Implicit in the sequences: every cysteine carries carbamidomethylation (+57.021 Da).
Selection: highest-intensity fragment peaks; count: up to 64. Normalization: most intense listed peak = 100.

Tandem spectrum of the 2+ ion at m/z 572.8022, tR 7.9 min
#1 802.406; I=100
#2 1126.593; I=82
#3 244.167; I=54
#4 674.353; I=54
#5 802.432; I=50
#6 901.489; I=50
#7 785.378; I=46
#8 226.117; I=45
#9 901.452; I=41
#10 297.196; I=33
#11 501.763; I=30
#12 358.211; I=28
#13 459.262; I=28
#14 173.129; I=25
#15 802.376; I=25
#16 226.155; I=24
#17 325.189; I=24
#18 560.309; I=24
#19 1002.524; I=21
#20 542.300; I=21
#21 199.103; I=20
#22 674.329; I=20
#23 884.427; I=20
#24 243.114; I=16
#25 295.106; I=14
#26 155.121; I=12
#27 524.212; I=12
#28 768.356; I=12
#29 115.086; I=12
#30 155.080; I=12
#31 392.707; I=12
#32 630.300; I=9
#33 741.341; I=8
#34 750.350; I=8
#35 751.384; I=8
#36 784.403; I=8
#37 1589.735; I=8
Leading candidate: AATVQNTTNPK, near certain, 99%
Mods: none
Chemical formula: C47H81N15O18
Precursor error: +1.3 ppm
Intensity explained: 63%
Bonds covered: 8 of 10
Precursor neutral mass: 1143.590 Da
Peak labels:
#1 802.406; I=100 "y7"
#2 1126.593; I=82 "n/a"
#3 244.167; I=54 "y2"
#4 674.353; I=54 "y6"
#5 802.432; I=50 "n/a"
#6 901.489; I=50 "y8"
#7 785.378; I=46 "y7-NH3"
#8 226.117; I=45 "b3-H2O"
#9 901.452; I=41 "b9"
#10 297.196; I=33 "n/a"
#11 501.763; I=30 "y9^2+"
#12 358.211; I=28 "y3"
#13 459.262; I=28 "y4"
#14 173.129; I=25 "n/a"
#15 802.376; I=25 "n/a"
#16 226.155; I=24 "y2-H2O"
#17 325.189; I=24 "b4-H2O"
#18 560.309; I=24 "y5"
#19 1002.524; I=21 "y9"
#20 542.300; I=21 "y5-H2O"
#21 199.103; I=20 "n/a"
#22 674.329; I=20 "n/a"
#23 884.427; I=20 "b9-NH3"
#24 243.114; I=16 "n/a"
#25 295.106; I=14 "n/a"
#26 155.121; I=12 "n/a"
#27 524.212; I=12 "n/a"
#28 768.356; I=12 "n/a"
#29 115.086; I=12 "a2"
#30 155.080; I=12 "n/a"
#31 392.707; I=12 "y7-H2O^2+"
#32 630.300; I=9 "n/a"
#33 741.341; I=8 "n/a"
#34 750.350; I=8 "n/a"
#35 751.384; I=8 "n/a"
#36 784.403; I=8 "y7-H2O"
#37 1589.735; I=8 "n/a"

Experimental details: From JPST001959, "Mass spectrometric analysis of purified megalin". Biological source: Rattus rattus. Sample details: extract: purified megalin with co-purified proteins. Peptides were generated by digestion with trypsin. Acquisition was done on TripleTOF 5600.